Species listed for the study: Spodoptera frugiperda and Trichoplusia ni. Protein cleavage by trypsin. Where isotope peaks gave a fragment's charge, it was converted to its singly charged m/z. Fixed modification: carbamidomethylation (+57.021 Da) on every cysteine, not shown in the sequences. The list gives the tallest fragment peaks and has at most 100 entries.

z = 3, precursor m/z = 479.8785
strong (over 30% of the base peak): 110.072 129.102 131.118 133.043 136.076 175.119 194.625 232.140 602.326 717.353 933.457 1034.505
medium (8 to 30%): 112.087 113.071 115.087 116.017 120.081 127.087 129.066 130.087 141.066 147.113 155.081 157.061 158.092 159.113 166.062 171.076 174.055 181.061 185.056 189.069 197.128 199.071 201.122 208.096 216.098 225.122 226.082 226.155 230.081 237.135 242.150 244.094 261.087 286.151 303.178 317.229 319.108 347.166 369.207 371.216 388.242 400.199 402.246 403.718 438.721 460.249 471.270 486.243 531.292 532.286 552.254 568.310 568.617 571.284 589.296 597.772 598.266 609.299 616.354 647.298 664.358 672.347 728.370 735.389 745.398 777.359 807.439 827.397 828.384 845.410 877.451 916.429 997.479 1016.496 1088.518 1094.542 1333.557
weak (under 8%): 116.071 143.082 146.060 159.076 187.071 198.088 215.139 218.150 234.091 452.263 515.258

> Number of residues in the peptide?
12 residues.

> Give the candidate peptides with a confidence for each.
1. NECTGMEIDGRR (high, 99%)

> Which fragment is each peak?
immonium R-17 at 112.087, immonium C(cam) at 133.043, y1-17 at 158.092, y1 at 175.119, y3(2+) at 194.625, a2 at 216.098, b2-18 at 226.082, b2 at 244.094, CTG internal at 319.108, y3-17 at 371.216, y3 at 388.242, y7(2+) at 438.721, y4-17 at 486.243, y10(2+) at 597.772, y5 at 616.354, y6-17 at 728.370, y6 at 745.398, y8-17 at 916.429, y8 at 933.457, y9-18 at 1016.496, y9 at 1034.505

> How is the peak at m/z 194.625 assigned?
The m/z 194.625 peak is y3(2+), meaning the last 3 residues (GRR), charge 2+.

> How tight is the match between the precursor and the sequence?
m/z (calc) = 479.8785; error = 0.0 ppm.